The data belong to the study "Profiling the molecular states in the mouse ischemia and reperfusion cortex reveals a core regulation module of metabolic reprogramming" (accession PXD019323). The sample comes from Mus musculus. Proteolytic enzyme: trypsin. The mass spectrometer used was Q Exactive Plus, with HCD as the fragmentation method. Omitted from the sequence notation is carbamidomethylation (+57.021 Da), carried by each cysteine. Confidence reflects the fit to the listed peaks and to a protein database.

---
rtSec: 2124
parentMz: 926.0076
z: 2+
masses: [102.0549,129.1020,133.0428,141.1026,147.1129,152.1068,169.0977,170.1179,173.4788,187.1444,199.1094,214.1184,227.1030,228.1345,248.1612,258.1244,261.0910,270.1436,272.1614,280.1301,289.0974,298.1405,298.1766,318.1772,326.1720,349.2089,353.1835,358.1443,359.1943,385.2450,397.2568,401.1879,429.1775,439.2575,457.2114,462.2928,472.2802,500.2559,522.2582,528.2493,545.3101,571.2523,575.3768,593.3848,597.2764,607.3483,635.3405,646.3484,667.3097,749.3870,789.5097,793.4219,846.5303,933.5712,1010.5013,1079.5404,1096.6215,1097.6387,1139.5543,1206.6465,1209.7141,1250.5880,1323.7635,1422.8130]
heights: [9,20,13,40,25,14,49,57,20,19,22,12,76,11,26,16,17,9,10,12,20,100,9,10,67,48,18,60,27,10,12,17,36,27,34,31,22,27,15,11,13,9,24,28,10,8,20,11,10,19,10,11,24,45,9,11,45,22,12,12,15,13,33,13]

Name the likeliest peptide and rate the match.
1) APEMVNLYSGK[hydroxyisobutyryl]IITTK, fairly confident, 90%

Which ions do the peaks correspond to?
102.05	immonium E
129.10	y1-H2O
141.10	a2
147.11	y1
169.10	b2
199.11	internal PE-CO
214.12	internal VN
227.10	internal PE
228.13	internal NL
248.16	y2
261.09	internal EM
270.14	a3
272.16	internal GK[hydroxyisobutyryl]
280.13	b3-H2O
298.14	b3
349.21	y3
358.14	internal PEM
359.19	internal SGK[hydroxyisobutyryl]
385.25	internal GK[hydroxyisobutyryl]I
401.19	a4
429.18	b4
457.21	internal PEMV
462.29	y4
472.28	internal SGK[hydroxyisobutyryl]I
500.26	a5
522.26	internal YSGK[hydroxyisobutyryl]
528.25	b5
571.25	internal PEMVN
575.38	y5
789.51	y6
793.42	b14-H2O²⁺
846.53	y7
933.57	y8
1096.62	y9
1209.71	y10
1323.76	y11
1422.81	y12

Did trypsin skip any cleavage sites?
It has none.

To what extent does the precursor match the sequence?
m/z (calc) = 926.0002; error = +7.9 ppm.